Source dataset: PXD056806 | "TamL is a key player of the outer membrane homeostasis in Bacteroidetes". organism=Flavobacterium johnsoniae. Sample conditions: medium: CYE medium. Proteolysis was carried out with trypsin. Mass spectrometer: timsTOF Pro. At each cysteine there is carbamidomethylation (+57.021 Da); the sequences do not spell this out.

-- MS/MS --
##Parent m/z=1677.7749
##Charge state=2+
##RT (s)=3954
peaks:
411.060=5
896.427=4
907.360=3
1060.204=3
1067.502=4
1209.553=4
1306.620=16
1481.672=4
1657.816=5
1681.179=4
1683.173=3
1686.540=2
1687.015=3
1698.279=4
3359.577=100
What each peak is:
896.427	y8
1067.502	y10
1209.553	y12
1306.620	y13
Match: LNYVNQNYKDYSQFVGDPAAGNPNNFYGGK (0.60)
Observed mass: 3353.535 Da